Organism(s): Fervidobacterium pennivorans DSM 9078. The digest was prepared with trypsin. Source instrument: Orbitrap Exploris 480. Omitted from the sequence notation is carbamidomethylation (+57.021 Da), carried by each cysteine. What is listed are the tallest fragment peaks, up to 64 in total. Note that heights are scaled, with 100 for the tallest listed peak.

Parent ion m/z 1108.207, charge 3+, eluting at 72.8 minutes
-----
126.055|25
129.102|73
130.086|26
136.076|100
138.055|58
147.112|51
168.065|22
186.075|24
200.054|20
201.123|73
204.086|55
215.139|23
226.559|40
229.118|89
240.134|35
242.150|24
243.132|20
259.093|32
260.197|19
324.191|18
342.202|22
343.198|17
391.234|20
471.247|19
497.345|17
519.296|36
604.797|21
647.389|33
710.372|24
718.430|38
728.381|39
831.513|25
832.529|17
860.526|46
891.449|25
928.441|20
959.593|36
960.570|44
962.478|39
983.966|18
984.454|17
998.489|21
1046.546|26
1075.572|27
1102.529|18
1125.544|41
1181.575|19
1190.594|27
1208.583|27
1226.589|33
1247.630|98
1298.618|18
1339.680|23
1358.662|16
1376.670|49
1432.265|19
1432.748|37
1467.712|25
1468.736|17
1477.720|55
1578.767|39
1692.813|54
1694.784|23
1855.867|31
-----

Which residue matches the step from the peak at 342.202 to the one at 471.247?
Difference 129.045, in line with glutamate (E) (residue mass 129.043).

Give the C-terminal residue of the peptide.
Lysine (K)

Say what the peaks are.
{"147.112": "y1 +K", "260.197": "y2 +I", "391.234": "y3 +M", "519.296": "y4 +Q", "647.389": "y5 +K", "718.430": "y6 +A", "831.513": "y7 +L", "1075.572": "y9 +DE", "1190.594": "y10 +D", "1247.630": "y11 +G", "1376.670": "y12 +E", "1477.720": "y13 +T", "1578.767": "y14 +T", "1692.813": "y15 +N", "1855.867": "y16 +Y", "928.441": "y16 2+", "229.118": "b2 +EV", "342.202": "b3 +I", "471.247": "b4 +E", "728.381": "b6 +KE", "891.449": "b7 +Y", "962.478": "b8 +A", "1125.544": "b9 +Y", "1226.589": "b10 +T", "1339.680": "b11 +L", "129.102": "y1-H2O", "130.086": "y1-NH3", "1358.662": "y12-H2O", "983.966": "y17-NH3 2+", "324.191": "b3-H2O", "710.372": "b6-H2O", "1208.583": "b10-H2O", "604.797": "b10-H2O 2+", "201.123": "a2", "1102.529": "p-NH3 3+", "215.139": "TL internal", "242.150": "LQ internal", "243.132": "IE internal", "343.198": "TLQ internal", "136.076": "imm Y"}

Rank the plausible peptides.
#1 EVIEKEYAYTLQYNTTEGDDELAKQMIK | firm, 99%

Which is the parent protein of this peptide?
Transcriptional regulator with HTH domain and aminotransferase domain (Ferpe_0343, H9UAE1), residues 55 to 82.

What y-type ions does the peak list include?
y1, y2, y3, y4, y5, y6, y7, y9, y10, y11, y12, y13, y14, y15 and y16.